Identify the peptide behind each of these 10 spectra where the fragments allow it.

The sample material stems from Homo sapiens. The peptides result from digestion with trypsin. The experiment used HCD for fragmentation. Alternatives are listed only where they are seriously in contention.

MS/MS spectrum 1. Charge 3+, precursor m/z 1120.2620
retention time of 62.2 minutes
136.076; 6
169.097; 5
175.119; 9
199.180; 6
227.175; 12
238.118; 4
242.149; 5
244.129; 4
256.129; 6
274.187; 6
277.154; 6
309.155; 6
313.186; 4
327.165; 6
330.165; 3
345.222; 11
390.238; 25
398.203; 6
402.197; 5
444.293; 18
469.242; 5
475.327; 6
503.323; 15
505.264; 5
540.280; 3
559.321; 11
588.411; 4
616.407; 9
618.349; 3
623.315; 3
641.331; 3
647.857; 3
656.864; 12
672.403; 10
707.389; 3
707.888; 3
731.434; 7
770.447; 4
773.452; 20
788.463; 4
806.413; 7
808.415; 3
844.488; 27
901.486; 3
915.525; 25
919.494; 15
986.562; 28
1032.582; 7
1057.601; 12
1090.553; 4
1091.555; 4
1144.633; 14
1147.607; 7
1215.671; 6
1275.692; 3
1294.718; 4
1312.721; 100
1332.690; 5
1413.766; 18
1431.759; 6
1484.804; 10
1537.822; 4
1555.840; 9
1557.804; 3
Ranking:
- LLYLLDGMLDGQVNSGIAATPASAAAATLDVAVR picked at isotope +1	0.90
Modifications: none
Elemental formula: C147H245N39O48S
Backbone bonds with an ion: 27 of 33
Measured neutral mass: 3357.764 Da (M+1 peak)
Fragment assignments:
136.076; 6 "immonium Y"
169.097; 5 "internal PA"
175.119; 9 "y1"
199.180; 6 "a2"
227.175; 12 "b2"
238.118; 4 "internal PAS-18"
242.149; 5 "internal GIA"
244.129; 4 "internal AAT"
256.129; 6 "internal PAS"
274.187; 6 "y2"
277.154; 6 "internal LY"
309.155; 6 "?"
313.186; 4 "internal GIAA"
327.165; 6 "internal PASA"
330.165; 3 "internal TLD"
345.222; 11 "y3"
390.238; 25 "b3"
398.203; 6 "internal PASAA"
402.197; 5 "?"
444.293; 18 "y4"
469.242; 5 "internal PASAAA"
475.327; 6 "a4"
503.323; 15 "b4"
505.264; 5 "internal YLLD"
540.280; 3 "?"
559.321; 11 "y5"
588.411; 4 "a5"
616.407; 9 "b5"
618.349; 3 "?"
623.315; 3 "?"
641.331; 3 "?"
647.857; 3 "y14-18^2"
656.864; 12 "y14^2"
672.403; 10 "y6"
707.389; 3 "y15^2"
707.888; 3 "y15^2+i"
731.434; 7 "b6"
770.447; 4 "b7-18"
773.452; 20 "y7"
788.463; 4 "?"
806.413; 7 "?"
808.415; 3 "?"
844.488; 27 "y8"
901.486; 3 "b8-18"
915.525; 25 "y9"
919.494; 15 "b8"
986.562; 28 "y10"
1032.582; 7 "b9"
1057.601; 12 "y11"
1090.553; 4 "?"
1091.555; 4 "?"
1144.633; 14 "y12"
1147.607; 7 "b10"
1215.671; 6 "y13"
1275.692; 3 "?"
1294.718; 4 "y14-18"
1312.721; 100 "y14"
1332.690; 5 "b12"
1413.766; 18 "y15"
1431.759; 6 "b13"
1484.804; 10 "y16"
1537.822; 4 "y17-18"
1555.840; 9 "y17"
1557.804; 3 "y32-17^2"

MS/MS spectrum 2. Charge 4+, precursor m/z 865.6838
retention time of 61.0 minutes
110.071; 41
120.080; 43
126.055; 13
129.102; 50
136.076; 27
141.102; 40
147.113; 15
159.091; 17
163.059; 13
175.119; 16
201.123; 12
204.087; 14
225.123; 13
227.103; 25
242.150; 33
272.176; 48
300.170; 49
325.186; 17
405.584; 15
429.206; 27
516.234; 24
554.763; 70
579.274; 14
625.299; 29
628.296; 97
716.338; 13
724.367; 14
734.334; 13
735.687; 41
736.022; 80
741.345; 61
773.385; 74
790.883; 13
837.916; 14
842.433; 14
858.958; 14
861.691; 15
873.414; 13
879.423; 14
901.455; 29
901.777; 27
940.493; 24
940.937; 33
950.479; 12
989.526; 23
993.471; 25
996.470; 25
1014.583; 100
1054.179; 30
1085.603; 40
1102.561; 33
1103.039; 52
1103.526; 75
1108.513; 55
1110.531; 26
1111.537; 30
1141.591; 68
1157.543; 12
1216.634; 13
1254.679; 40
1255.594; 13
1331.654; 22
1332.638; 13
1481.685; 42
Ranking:
- LWEAGKLDLDIPVQHYVPEFPEKEYEGEK picked at isotope +1	0.90
Modifications: none
Elemental formula: C161H236N36O49
Backbone bonds with an ion: 9 of 28
Measured neutral mass: 3458.706 Da (M+1 peak)
Fragment assignments:
110.071; 41 "immonium H"
120.080; 43 "immonium F"
126.055; 13 "?"
129.102; 50 "y1-18"
136.076; 27 "immonium Y"
141.102; 40 "?"
147.113; 15 "y1"
159.091; 17 "immonium W"
163.059; 13 "?"
175.119; 16 "?"
201.123; 12 "?"
204.087; 14 "?"
225.123; 13 "?"
227.103; 25 "internal PE"
242.150; 33 "?"
272.176; 48 "a2"
300.170; 49 "b2"
325.186; 17 "internal PVQ"
405.584; 15 "?"
429.206; 27 "?"
516.234; 24 "?"
554.763; 70 "y9^2"
579.274; 14 "?"
625.299; 29 "?"
628.296; 97 "y10^2"
716.338; 13 "?"
724.367; 14 "?"
734.334; 13 "?"
735.687; 41 "y18^3"
736.022; 80 "y18^3+i"
741.345; 61 "y12^2"
773.385; 74 "y19^3"
790.883; 13 "y13^2"
837.916; 14 "?"
842.433; 14 "?"
858.958; 14 "?"
861.691; 15 "?"
873.414; 13 "?"
879.423; 14 "?"
901.455; 29 "?"
901.777; 27 "?"
940.493; 24 "?"
940.937; 33 "y15^2"
950.479; 12 "?"
989.526; 23 "b17^2"
993.471; 25 "?"
996.470; 25 "y16-17^2"
1014.583; 100 "?"
1054.179; 30 "?"
1085.603; 40 "?"
1102.561; 33 "b19^2"
1103.039; 52 "y18^2"
1103.526; 75 "?"
1108.513; 55 "y9"
1110.531; 26 "?"
1111.537; 30 "?"
1141.591; 68 "b10"
1157.543; 12 "?"
1216.634; 13 "?"
1254.679; 40 "b11"
1255.594; 13 "y10"
1331.654; 22 "?"
1332.638; 13 "?"
1481.685; 42 "y12"

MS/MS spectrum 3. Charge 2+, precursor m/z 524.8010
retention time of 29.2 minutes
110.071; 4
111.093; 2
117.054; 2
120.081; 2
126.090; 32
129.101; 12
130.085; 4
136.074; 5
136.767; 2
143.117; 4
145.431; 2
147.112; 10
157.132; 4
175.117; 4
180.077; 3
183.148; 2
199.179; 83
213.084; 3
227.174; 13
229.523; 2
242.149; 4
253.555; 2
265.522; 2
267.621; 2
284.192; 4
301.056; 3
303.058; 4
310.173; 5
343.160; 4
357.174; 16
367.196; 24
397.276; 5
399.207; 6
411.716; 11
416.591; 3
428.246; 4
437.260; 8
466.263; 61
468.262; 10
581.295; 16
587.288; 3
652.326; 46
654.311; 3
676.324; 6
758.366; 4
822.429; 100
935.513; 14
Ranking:
- IIK[Acetyl]ADVGYK	0.99
Modifications: acetylation on K3
Elemental formula: C49H81N11O14
Precursor error: -8.6 ppm
Backbone bonds with an ion: 8 of 8
Measured neutral mass: 1047.587 Da
Fragment assignments:
110.071; 4 "?"
111.093; 2 "?"
117.054; 2 "?"
120.081; 2 "?"
126.090; 32 "immonium K(ac)-17"
129.101; 12 "y1-18"
130.085; 4 "y1-17"
136.074; 5 "immonium Y"
136.767; 2 "?"
143.117; 4 "immonium K(ac)"
145.431; 2 "?"
147.112; 10 "y1"
157.132; 4 "?"
175.117; 4 "?"
180.077; 3 "?"
183.148; 2 "?"
199.179; 83 "a2"
213.084; 3 "?"
227.174; 13 "b2"
229.523; 2 "?"
242.149; 4 "internal K[Acetyl]A"
253.555; 2 "?"
265.522; 2 "?"
267.621; 2 "?"
284.192; 4 "?"
301.056; 3 "?"
303.058; 4 "?"
310.173; 5 "y2"
343.160; 4 "internal ADVG"
357.174; 16 "internal K[Acetyl]AD"
367.196; 24 "y3"
397.276; 5 "b3"
399.207; 6 "?"
411.716; 11 "y7^2"
416.591; 3 "?"
428.246; 4 "?"
437.260; 8 "?"
466.263; 61 "y4"
468.262; 10 "y8^2"
581.295; 16 "y5"
587.288; 3 "?"
652.326; 46 "y6"
654.311; 3 "?"
676.324; 6 "?"
758.366; 4 "?"
822.429; 100 "y7"
935.513; 14 "y8"

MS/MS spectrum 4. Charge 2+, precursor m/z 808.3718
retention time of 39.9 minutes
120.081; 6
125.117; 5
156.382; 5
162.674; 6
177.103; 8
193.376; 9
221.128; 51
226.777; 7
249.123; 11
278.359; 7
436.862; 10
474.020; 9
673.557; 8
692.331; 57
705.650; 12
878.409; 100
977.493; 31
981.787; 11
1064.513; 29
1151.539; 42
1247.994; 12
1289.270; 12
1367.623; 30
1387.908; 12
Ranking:
- TFSESSVWSQQSSR	0.90
Modifications: none
Elemental formula: C68H102N20O26
Precursor error: +1.0 ppm
Backbone bonds with an ion: 5 of 13
Measured neutral mass: 1614.729 Da
Fragment assignments:
120.081; 6 "immonium F"
125.117; 5 "?"
156.382; 5 "?"
162.674; 6 "?"
177.103; 8 "?"
193.376; 9 "?"
221.128; 51 "a2"
226.777; 7 "?"
249.123; 11 "b2"
278.359; 7 "?"
436.862; 10 "?"
474.020; 9 "?"
673.557; 8 "?"
692.331; 57 "y6"
705.650; 12 "?"
878.409; 100 "y7"
977.493; 31 "?"
981.787; 11 "?"
1064.513; 29 "y9"
1151.539; 42 "y10"
1247.994; 12 "?"
1289.270; 12 "?"
1367.623; 30 "y12"
1387.908; 12 "?"

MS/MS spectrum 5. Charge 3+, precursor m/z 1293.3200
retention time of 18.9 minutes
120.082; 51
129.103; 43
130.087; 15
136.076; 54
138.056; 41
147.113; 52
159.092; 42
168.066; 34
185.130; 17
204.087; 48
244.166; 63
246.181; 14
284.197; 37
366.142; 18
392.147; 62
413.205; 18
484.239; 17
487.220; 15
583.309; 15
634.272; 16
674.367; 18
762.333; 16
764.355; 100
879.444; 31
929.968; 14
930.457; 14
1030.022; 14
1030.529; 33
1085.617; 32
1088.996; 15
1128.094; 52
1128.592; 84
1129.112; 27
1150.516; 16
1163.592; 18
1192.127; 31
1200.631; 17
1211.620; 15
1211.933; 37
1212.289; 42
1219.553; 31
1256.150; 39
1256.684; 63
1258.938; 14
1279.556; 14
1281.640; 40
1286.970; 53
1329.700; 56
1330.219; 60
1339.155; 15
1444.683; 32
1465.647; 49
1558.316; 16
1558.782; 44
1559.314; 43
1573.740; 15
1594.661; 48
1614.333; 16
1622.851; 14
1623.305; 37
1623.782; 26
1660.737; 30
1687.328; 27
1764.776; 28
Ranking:
- EDFLEQSEQLFGAKPVSLTGKQEDDLANINQWVK picked at isotope +1	0.90
Modifications: none
Elemental formula: C172H266N44O58
Backbone bonds with an ion: 18 of 33
Measured neutral mass: 3876.938 Da (M+1 peak)
Fragment assignments:
120.082; 51 "immonium F"
129.103; 43 "y1-18"
130.087; 15 "y1-17"
136.076; 54 "?"
138.056; 41 "?"
147.113; 52 "y1"
159.092; 42 "immonium W"
168.066; 34 "?"
185.130; 17 "?"
204.087; 48 "?"
244.166; 63 "?"
246.181; 14 "y2"
284.197; 37 "?"
366.142; 18 "?"
392.147; 62 "b3"
413.205; 18 "?"
484.239; 17 "?"
487.220; 15 "b4-18"
583.309; 15 "?"
634.272; 16 "b5"
674.367; 18 "y5"
762.333; 16 "b6"
764.355; 100 "?"
879.444; 31 "y15^2"
929.968; 14 "y16^2"
930.457; 14 "?"
1030.022; 14 "y18^2"
1030.529; 33 "y18^2+i"
1085.617; 32 "y9"
1088.996; 15 "?"
1128.094; 52 "y20^2"
1128.592; 84 "y20^2+i"
1129.112; 27 "?"
1150.516; 16 "?"
1163.592; 18 "?"
1192.127; 31 "y21^2"
1200.631; 17 "y10"
1211.620; 15 "y32^3"
1211.933; 37 "?"
1212.289; 42 "?"
1219.553; 31 "b10"
1256.150; 39 "y23^2"
1256.684; 63 "?"
1258.938; 14 "?"
1279.556; 14 "?"
1281.640; 40 "b23^2"
1286.970; 53 "precursor-18^3"
1329.700; 56 "y24^2"
1330.219; 60 "?"
1339.155; 15 "b24^2"
1444.683; 32 "y12"
1465.647; 49 "?"
1558.316; 16 "y28^2"
1558.782; 44 "?"
1559.314; 43 "?"
1573.740; 15 "?"
1594.661; 48 "?"
1614.333; 16 "?"
1622.851; 14 "?"
1623.305; 37 "?"
1623.782; 26 "?"
1660.737; 30 "?"
1687.328; 27 "?"
1764.776; 28 "?"

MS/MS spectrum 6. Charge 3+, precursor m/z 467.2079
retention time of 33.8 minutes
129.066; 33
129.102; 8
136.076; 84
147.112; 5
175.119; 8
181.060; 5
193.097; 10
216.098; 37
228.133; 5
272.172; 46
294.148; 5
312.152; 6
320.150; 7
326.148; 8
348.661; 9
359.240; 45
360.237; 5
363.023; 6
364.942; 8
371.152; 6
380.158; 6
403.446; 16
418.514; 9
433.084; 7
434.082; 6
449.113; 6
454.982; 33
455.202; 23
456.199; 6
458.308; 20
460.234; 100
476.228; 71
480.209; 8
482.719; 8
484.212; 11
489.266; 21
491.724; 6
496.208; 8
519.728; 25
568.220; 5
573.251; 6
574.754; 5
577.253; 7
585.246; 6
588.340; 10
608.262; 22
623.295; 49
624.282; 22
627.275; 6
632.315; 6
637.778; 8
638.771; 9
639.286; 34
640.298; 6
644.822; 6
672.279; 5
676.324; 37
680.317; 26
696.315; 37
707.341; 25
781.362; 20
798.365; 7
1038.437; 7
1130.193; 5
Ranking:
- GASQAGM[Oxidation]TGYGMPR	0.65
- GASQAGMTGYGM[Oxidation]PR	0.35
Measured neutral mass: 1398.602 Da
Fragment assignments, assuming the first:
129.066; 33 "b2"
129.102; 8 "?"
136.076; 84 "immonium Y"
147.112; 5 "?"
175.119; 8 "y1"
181.060; 5 "?"
193.097; 10 "?"
216.098; 37 "b3"
228.133; 5 "?"
272.172; 46 "y2"
294.148; 5 "?"
312.152; 6 "y5^2"
320.150; 7 "?"
326.148; 8 "b4-18"
348.661; 9 "?"
359.240; 45 "?"
360.237; 5 "?"
363.023; 6 "?"
364.942; 8 "?"
371.152; 6 "?"
380.158; 6 "?"
403.446; 16 "?"
418.514; 9 "?"
433.084; 7 "?"
434.082; 6 "?"
449.113; 6 "?"
454.982; 33 "?"
455.202; 23 "?"
456.199; 6 "?"
458.308; 20 "?"
460.234; 100 "y4"
476.228; 71 "?"
480.209; 8 "?"
482.719; 8 "?"
484.212; 11 "y9-18^2"
489.266; 21 "?"
491.724; 6 "?"
496.208; 8 "?"
519.728; 25 "y10-18^2"
568.220; 5 "?"
573.251; 6 "?"
574.754; 5 "?"
577.253; 7 "?"
585.246; 6 "?"
588.340; 10 "?"
608.262; 22 "?"
623.295; 49 "y5"
624.282; 22 "?"
627.275; 6 "y12-18^2"
632.315; 6 "?"
637.778; 8 "?"
638.771; 9 "?"
639.286; 34 "?"
640.298; 6 "?"
644.822; 6 "?"
672.279; 5 "?"
676.324; 37 "?"
680.317; 26 "y6"
696.315; 37 "?"
707.341; 25 "?"
781.362; 20 "y7"
798.365; 7 "?"
1038.437; 7 "?"
1130.193; 5 "?"

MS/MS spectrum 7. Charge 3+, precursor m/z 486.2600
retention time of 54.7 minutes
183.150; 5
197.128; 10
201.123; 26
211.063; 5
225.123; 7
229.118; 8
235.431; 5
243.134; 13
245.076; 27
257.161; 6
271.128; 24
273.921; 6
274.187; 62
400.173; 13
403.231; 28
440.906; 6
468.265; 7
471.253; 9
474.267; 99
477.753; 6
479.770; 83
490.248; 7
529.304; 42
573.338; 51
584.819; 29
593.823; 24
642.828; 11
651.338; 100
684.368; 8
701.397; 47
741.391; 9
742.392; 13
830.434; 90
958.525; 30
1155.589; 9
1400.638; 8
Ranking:
- [Acetyl]-LDEVKEQVAEVR	0.99
Modifications: acetylation on the N-terminus
Elemental formula: C62H105N17O23
Precursor error: +0.9 ppm
Backbone bonds with an ion: 10 of 11
Measured neutral mass: 1455.758 Da
Fragment assignments:
183.150; 5 "?"
197.128; 10 "?"
201.123; 26 "internal EV-28"
211.063; 5 "?"
225.123; 7 "?"
229.118; 8 "internal EV"
235.431; 5 "?"
243.134; 13 "a2"
245.076; 27 "internal DE"
257.161; 6 "y2-17"
271.128; 24 "b2"
273.921; 6 "?"
274.187; 62 "y2"
400.173; 13 "b3"
403.231; 28 "y3"
440.906; 6 "?"
468.265; 7 "?"
471.253; 9 "y8-17^2"
474.267; 99 "y4"
477.753; 6 "?"
479.770; 83 "y8^2"
490.248; 7 "?"
529.304; 42 "y9^2"
573.338; 51 "y5"
584.819; 29 "y10-18^2"
593.823; 24 "y10^2"
642.828; 11 "y11-17^2"
651.338; 100 "y11^2"
684.368; 8 "y6-17"
701.397; 47 "y6"
741.391; 9 "?"
742.392; 13 "?"
830.434; 90 "y7"
958.525; 30 "y8"
1155.589; 9 "?"
1400.638; 8 "?"

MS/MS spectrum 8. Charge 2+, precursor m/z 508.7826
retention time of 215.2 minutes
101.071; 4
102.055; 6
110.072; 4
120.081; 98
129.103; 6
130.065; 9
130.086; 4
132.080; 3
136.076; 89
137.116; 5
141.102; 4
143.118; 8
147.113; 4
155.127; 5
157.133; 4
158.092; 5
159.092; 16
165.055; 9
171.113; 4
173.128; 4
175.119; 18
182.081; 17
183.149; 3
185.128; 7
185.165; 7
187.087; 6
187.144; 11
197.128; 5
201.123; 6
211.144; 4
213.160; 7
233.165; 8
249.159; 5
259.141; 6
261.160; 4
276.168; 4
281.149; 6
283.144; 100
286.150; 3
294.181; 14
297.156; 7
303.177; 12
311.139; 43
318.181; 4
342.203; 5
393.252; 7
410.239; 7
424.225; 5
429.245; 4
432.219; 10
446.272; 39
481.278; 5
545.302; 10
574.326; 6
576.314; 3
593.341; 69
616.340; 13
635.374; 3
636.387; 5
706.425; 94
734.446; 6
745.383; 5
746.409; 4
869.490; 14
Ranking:
- FYLFGLTR	0.99
Modifications: none
Elemental formula: C51H73N11O11
Precursor error: +1.5 ppm
Backbone bonds with an ion: 6 of 7
Measured neutral mass: 1015.551 Da
Fragment assignments:
101.071; 4 "?"
102.055; 6 "?"
110.072; 4 "?"
120.081; 98 "immonium F"
129.103; 6 "?"
130.065; 9 "?"
130.086; 4 "?"
132.080; 3 "?"
136.076; 89 "immonium Y"
137.116; 5 "?"
141.102; 4 "?"
143.118; 8 "internal GL-28"
147.113; 4 "?"
155.127; 5 "?"
157.133; 4 "?"
158.092; 5 "y1-17"
159.092; 16 "?"
165.055; 9 "?"
171.113; 4 "internal GL"
173.128; 4 "?"
175.119; 18 "y1"
182.081; 17 "?"
183.149; 3 "?"
185.128; 7 "?"
185.165; 7 "?"
187.087; 6 "?"
187.144; 11 "?"
197.128; 5 "?"
201.123; 6 "?"
211.144; 4 "?"
213.160; 7 "?"
233.165; 8 "internal LF-28"
249.159; 5 "?"
259.141; 6 "y2-17"
261.160; 4 "internal LF"
276.168; 4 "y2"
281.149; 6 "?"
283.144; 100 "a2"
286.150; 3 "?"
294.181; 14 "?"
297.156; 7 "?"
303.177; 12 "?"
311.139; 43 "b2"
318.181; 4 "internal LFG"
342.203; 5 "?"
393.252; 7 "?"
410.239; 7 "?"
424.225; 5 "b3"
429.245; 4 "y4-17"
432.219; 10 "?"
446.272; 39 "y4"
481.278; 5 "?"
545.302; 10 "?"
574.326; 6 "?"
576.314; 3 "y5-17"
593.341; 69 "y5"
616.340; 13 "?"
635.374; 3 "?"
636.387; 5 "?"
706.425; 94 "y6"
734.446; 6 "?"
745.383; 5 "?"
746.409; 4 "?"
869.490; 14 "y7"
Probable second peptide in the scan: LPAQLAWEALEQR/3 at m/z 508.95, with 211.144 = b2, 303.177 = y2, 410.239 = b4, 432.219 = y3, 545.302 = y4, 616.340 = y5, 745.383 = y6

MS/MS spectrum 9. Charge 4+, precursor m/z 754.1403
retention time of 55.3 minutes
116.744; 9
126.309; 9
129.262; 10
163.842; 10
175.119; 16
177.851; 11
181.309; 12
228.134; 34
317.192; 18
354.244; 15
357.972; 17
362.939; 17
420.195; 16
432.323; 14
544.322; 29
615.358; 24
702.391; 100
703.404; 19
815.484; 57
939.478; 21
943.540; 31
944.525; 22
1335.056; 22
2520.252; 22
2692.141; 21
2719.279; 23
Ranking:
- VQNTSLEAIVQNASSDNQGIQLSAVQAAR picked at isotope +1	0.90
Modifications: none
Elemental formula: C124H210N40O47
Backbone bonds with an ion: 8 of 28
Measured neutral mass: 3012.532 Da (M+1 peak)
Fragment assignments:
116.744; 9 "?"
126.309; 9 "?"
129.262; 10 "?"
163.842; 10 "?"
175.119; 16 "y1"
177.851; 11 "?"
181.309; 12 "?"
228.134; 34 "b2"
317.192; 18 "y3"
354.244; 15 "?"
357.972; 17 "?"
362.939; 17 "?"
420.195; 16 "?"
432.323; 14 "?"
544.322; 29 "y5"
615.358; 24 "y6"
702.391; 100 "y7"
703.404; 19 "?"
815.484; 57 "y8"
939.478; 21 "b9-17"
943.540; 31 "y9"
944.525; 22 "?"
1335.056; 22 "?"
2520.252; 22 "?"
2692.141; 21 "?"
2719.279; 23 "?"

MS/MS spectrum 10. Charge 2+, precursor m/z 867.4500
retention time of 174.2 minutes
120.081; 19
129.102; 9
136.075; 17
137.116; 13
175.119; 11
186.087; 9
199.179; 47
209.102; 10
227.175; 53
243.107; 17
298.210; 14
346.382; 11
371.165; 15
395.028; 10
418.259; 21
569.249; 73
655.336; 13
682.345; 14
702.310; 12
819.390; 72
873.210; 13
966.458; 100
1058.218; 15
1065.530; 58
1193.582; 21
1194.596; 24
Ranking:
- LLANQQVFHISC[Carbamidomethyl]FR picked at isotope +1	0.85
Modifications: carbamidomethylation on C12
Elemental formula: C78H121N23O20S
Backbone bonds with an ion: 8 of 13
Measured neutral mass: 1732.885 Da (M+1 peak)
Fragment assignments:
120.081; 19 "immonium F"
129.102; 9 "?"
136.075; 17 "?"
137.116; 13 "?"
175.119; 11 "y1"
186.087; 9 "internal AN"
199.179; 47 "a2"
209.102; 10 "?"
227.175; 53 "b2"
243.107; 17 "internal NQ"
298.210; 14 "b3"
346.382; 11 "?"
371.165; 15 "internal NQQ"
395.028; 10 "?"
418.259; 21 "?"
569.249; 73 "y4"
655.336; 13 "?"
682.345; 14 "?"
702.310; 12 "?"
819.390; 72 "y6"
873.210; 13 "?"
966.458; 100 "y7"
1058.218; 15 "?"
1065.530; 58 "y8"
1193.582; 21 "y9"
1194.596; 24 "y9+i"